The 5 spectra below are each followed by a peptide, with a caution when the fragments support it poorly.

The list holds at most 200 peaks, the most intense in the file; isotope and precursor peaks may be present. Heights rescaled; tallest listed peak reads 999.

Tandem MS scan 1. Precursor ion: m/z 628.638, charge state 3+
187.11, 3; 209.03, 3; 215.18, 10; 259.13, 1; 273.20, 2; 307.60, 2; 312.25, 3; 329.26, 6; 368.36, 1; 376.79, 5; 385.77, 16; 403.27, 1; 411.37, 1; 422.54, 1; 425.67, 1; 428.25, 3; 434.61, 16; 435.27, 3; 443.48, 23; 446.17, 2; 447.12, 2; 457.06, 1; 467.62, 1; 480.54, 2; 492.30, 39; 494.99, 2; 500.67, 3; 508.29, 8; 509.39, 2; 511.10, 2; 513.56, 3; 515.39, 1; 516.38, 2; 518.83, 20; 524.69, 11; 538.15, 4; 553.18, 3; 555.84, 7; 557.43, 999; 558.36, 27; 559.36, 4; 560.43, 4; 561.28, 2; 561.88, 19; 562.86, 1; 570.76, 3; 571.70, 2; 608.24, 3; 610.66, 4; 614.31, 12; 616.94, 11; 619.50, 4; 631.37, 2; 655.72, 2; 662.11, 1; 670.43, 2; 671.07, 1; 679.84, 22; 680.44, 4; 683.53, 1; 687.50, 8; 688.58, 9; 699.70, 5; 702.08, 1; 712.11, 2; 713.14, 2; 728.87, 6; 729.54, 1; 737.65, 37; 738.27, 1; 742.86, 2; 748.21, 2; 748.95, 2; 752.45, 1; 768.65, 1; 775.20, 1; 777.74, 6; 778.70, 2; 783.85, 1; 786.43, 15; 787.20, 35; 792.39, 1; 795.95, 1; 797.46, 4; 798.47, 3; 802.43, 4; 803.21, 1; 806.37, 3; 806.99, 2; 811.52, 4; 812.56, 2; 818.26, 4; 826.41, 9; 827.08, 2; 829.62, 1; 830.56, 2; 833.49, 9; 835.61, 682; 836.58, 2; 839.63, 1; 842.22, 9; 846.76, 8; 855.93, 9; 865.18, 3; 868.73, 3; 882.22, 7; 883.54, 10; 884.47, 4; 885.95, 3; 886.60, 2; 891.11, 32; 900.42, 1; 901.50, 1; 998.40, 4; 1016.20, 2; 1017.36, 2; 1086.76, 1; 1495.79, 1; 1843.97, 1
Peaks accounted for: none made
Candidate: no confident match
Observed mass: 1882.892 Da

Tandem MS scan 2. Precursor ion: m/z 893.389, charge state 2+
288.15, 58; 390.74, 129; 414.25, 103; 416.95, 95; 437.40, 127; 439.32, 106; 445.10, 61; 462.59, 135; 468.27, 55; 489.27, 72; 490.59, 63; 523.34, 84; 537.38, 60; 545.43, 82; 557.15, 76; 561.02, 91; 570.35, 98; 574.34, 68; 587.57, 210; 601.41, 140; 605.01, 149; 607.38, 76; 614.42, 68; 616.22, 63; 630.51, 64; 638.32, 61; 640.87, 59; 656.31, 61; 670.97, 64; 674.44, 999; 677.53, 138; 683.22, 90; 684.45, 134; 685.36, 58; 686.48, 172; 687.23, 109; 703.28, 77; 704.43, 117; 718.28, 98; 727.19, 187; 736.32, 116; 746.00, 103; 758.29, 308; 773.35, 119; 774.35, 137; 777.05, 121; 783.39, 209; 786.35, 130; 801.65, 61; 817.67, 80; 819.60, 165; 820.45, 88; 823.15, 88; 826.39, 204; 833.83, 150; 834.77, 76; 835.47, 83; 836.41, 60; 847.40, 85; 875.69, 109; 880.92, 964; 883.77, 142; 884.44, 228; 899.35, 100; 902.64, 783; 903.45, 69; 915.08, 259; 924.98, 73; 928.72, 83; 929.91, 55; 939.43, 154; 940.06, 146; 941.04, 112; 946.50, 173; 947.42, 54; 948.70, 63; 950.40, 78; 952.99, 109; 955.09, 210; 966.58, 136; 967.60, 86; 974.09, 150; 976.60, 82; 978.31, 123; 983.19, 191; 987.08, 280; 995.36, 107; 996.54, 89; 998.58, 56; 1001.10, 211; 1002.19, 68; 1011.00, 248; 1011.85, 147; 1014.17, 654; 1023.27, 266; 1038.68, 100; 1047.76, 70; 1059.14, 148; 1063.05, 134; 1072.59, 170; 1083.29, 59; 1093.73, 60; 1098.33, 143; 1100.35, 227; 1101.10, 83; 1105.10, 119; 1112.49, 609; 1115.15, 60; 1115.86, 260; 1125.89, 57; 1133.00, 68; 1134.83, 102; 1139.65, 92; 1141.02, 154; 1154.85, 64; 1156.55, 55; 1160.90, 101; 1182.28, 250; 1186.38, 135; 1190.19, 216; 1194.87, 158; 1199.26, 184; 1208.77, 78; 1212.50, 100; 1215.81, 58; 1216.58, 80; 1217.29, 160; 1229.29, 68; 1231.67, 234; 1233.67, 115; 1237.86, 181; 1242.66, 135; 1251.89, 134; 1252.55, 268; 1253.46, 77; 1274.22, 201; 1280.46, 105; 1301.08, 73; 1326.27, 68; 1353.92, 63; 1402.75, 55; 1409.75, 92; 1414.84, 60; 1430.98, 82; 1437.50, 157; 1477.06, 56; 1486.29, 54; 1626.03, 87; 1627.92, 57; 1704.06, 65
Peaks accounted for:
674.44: y6
902.64: y8
1112.49: b10
1115.86: y11
587.57: y5
786.35: b8-H3PO4
773.35: y7
995.36: b9-H2O
570.35: y5-NH3
903.45: y8 iso1
630.51: b6-H3PO4
288.15: y2
Candidate: (ac)-S(ph)ENFAGGVEVSPSDLR (high)
Observed mass: 1784.763 Da

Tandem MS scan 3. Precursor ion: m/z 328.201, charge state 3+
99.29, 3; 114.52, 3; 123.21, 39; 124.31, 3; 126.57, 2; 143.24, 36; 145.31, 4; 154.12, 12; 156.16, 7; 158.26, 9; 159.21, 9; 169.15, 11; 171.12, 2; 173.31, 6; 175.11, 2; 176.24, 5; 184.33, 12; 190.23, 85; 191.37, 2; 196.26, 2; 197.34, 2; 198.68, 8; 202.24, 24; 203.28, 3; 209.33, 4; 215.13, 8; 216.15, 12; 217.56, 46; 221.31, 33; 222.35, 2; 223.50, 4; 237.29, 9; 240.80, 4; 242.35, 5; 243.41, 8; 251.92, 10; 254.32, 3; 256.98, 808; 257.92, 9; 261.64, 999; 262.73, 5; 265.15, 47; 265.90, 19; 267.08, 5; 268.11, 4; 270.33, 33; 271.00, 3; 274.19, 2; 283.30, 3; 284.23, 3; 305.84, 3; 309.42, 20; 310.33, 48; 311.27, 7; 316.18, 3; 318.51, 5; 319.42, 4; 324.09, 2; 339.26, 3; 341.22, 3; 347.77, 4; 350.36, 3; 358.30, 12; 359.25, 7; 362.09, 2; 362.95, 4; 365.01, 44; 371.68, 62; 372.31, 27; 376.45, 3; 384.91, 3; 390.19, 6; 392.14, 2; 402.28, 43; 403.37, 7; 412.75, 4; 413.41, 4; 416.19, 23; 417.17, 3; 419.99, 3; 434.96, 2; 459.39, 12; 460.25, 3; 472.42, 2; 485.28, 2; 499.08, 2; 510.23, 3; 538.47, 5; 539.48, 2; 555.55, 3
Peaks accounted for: none made
Candidate: unknown
Observed mass: 981.581 Da

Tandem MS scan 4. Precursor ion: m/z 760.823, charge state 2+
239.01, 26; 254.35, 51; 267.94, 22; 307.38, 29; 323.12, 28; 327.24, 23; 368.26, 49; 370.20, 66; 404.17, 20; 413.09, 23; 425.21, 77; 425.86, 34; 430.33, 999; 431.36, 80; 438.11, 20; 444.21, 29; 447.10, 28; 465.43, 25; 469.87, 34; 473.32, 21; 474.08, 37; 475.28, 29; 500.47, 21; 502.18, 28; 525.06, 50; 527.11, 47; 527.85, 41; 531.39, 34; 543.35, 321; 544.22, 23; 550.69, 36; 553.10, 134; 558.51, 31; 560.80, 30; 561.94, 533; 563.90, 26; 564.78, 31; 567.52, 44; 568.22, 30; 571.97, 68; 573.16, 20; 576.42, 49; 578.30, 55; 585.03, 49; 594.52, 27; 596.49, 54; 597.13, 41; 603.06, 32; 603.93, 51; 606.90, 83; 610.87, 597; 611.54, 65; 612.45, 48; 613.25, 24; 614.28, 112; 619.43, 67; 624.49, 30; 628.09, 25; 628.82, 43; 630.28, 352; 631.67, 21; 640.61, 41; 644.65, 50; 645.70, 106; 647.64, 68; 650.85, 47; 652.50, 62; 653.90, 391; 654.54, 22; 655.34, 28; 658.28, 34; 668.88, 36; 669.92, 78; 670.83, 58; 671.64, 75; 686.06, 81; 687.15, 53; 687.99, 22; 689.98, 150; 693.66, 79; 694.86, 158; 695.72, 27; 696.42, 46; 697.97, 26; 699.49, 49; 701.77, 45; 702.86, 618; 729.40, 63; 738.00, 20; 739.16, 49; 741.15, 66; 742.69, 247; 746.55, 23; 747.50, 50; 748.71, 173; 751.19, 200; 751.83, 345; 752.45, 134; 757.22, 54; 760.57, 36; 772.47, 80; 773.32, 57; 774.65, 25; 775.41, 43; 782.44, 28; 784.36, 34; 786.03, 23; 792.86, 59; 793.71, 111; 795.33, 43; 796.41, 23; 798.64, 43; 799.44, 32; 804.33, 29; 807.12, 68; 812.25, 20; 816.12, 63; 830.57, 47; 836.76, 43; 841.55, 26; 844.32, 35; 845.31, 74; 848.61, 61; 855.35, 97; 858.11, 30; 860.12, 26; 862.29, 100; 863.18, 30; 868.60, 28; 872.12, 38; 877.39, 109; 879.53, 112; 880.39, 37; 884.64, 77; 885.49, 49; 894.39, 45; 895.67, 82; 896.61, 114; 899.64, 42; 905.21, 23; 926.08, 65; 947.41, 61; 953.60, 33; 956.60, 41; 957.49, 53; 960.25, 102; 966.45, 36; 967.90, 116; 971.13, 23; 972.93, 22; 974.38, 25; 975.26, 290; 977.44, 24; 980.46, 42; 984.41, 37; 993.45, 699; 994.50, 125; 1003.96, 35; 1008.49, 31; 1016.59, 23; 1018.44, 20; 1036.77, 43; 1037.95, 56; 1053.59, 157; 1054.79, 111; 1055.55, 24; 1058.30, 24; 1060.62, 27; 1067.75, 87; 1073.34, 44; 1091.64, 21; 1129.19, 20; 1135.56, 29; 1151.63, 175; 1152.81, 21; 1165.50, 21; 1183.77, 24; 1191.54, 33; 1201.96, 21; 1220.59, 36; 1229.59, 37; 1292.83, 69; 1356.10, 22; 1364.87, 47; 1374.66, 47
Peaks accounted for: none made
Candidate: no reliable match
Observed mass: 1519.631 Da

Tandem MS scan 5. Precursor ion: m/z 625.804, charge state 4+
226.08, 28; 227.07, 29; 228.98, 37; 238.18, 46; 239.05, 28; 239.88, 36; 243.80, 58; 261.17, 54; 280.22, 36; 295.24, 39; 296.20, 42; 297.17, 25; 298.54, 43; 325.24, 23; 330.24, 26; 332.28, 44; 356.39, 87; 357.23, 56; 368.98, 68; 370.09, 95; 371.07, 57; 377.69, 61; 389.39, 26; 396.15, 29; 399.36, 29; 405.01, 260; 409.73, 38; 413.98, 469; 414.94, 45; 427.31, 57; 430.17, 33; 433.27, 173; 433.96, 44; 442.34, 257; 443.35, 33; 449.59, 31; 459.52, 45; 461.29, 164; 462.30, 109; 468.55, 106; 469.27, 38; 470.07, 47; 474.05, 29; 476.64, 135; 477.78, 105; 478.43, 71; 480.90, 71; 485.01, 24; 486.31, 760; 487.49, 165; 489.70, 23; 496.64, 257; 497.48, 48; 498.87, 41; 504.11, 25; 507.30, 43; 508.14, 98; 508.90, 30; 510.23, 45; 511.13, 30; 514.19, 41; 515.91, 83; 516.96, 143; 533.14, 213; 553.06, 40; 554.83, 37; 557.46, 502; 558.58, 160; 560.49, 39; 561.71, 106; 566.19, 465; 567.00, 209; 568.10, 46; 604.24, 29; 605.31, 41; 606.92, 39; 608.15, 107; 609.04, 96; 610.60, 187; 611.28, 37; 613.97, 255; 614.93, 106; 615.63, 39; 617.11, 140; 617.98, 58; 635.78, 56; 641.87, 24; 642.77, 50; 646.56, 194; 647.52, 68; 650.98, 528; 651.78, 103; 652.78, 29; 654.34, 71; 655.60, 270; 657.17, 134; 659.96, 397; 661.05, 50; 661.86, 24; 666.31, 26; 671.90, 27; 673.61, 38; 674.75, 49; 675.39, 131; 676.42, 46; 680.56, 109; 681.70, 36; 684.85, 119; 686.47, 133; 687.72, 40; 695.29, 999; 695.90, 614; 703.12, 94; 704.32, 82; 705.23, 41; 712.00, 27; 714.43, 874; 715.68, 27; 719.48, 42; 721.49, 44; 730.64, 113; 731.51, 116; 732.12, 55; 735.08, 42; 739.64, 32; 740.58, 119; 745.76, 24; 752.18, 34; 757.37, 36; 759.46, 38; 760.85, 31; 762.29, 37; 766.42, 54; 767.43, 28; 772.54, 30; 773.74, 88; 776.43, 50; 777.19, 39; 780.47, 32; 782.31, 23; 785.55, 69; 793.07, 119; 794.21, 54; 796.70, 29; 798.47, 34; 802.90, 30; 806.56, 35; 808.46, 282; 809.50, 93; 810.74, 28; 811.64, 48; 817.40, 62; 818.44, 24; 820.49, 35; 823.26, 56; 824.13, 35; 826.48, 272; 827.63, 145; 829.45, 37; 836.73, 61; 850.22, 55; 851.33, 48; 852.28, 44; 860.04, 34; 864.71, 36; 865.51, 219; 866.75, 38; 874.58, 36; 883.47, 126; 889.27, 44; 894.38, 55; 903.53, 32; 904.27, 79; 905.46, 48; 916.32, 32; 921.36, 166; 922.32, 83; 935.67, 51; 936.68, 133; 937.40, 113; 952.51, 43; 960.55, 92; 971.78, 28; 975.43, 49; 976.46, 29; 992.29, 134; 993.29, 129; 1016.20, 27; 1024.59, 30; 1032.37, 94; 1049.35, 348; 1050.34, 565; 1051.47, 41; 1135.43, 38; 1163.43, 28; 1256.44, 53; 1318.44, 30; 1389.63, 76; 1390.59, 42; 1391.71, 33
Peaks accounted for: none made
Candidate: no peptide assigned
Observed mass: 2499.187 Da

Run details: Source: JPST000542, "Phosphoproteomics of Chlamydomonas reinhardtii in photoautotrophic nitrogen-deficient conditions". Enzymatic digestion was performed using trypsin. Source instrument: LTQ Orbitrap. The fragment scans are low resolution (about ±0.5 m/z).